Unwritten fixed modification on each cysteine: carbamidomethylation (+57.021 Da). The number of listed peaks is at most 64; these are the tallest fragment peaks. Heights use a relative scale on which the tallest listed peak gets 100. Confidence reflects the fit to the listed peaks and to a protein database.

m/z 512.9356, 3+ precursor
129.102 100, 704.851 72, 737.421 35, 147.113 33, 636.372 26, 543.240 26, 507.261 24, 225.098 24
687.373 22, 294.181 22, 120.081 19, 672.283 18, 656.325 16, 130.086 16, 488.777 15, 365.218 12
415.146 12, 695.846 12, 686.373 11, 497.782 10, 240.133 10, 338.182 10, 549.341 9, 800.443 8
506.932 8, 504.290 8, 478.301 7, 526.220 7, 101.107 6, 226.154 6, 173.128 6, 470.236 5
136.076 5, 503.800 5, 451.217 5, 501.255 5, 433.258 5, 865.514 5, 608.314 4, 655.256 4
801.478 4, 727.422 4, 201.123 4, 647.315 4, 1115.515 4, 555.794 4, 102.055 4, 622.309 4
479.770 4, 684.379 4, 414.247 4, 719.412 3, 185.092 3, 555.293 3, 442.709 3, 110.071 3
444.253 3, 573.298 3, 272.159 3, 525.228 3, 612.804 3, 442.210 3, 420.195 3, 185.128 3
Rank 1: KPSDDEKTSALAFK (very strong, 99%)
PTMs: none; Monoisotopic mass: 1535.7831 Da; Explained intensity: 78%; Backbone bonds with an ion: 13 of 13
Interpreted peaks: 101.107 -> a1, 102.055 -> E immonium, 120.081 -> F immonium, 129.102 -> y1-H2O, 130.086 -> y1-NH3, 147.113 -> y1, 185.092 -> PS internal, 185.128 -> AL internal, 226.154 -> b2, 272.159 -> SAL internal, 294.181 -> y2, 365.218 -> y3, 415.146 -> PSDD internal, 433.258 -> y8(2+), 442.210 -> b8-H2O(2+), 442.709 -> b8-H2O(2+) iso1, 451.217 -> b8(2+), 470.236 -> y13(3+), 478.301 -> y4, 488.777 -> y9-H2O(2+), 497.782 -> y9(2+), 506.932 -> parent-H2O(3+), 507.261 -> parent-NH3(3+), 525.228 -> b5-H2O, 543.240 -> b5, 549.341 -> y5, 555.293 -> y10(2+), 555.794 -> y10(2+) iso1, 612.804 -> y11(2+), 622.309 -> b12(2+), 636.372 -> y6, 647.315 -> y12-H2O(2+), 655.256 -> b6-NH3, 656.325 -> y12(2+), 672.283 -> b6, 695.846 -> b13(2+), 704.851 -> y13(2+), 719.412 -> y7-H2O, 737.421 -> y7, 865.514 -> y8

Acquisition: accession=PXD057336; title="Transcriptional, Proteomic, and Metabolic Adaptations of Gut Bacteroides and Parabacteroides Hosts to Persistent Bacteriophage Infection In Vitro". Protease: trypsin. Mass spectrometer Orbitrap Exploris 480, fragmentation HCD.